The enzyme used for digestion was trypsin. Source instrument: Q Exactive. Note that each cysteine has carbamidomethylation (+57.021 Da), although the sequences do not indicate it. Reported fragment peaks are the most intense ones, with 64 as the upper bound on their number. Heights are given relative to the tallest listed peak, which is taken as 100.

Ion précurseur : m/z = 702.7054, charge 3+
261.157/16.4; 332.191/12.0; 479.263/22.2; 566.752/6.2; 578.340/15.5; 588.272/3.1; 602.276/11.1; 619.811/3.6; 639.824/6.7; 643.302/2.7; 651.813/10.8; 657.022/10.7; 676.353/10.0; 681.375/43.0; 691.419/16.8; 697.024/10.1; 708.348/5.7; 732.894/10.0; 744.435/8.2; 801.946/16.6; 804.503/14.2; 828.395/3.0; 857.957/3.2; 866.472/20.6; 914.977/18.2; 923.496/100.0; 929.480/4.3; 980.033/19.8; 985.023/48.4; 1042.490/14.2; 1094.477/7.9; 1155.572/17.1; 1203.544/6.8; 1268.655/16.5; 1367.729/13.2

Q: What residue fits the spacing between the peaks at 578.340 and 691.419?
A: A gap of 113.079 fits leucine or isoleucine (L/I), residue mass 113.084.

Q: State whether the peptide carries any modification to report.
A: Yes. To be listed: oxidation on M1.

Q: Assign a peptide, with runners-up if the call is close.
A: M(ox)LNEDELRDAVLLVFANK
Est. probability: 99%

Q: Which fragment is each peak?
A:
* 261.16 = y2
* 332.19 = y3
* 479.26 = y4
* 566.75 = b9^2
* 578.34 = y5
* 602.28 = b10^2
* 643.30 = b11-17^2
* 651.81 = b11^2
* 681.38 = precursor-64^3
* 691.42 = y6
* 697.02 = precursor-17^3
* 708.35 = b12^2
* 744.44 = y13^2
* 801.95 = y14^2
* 804.50 = y7
* 857.96 = y15-17^2
* 866.47 = y15^2
* 914.98 = b16-17^2
* 923.50 = y16^2
* 980.03 = y17^2
* 1203.54 = b10

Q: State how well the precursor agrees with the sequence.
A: The error is +5.5 ppm, given a calculated m/z of 702.7015.

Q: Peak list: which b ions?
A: b9, b10, b11 and b12.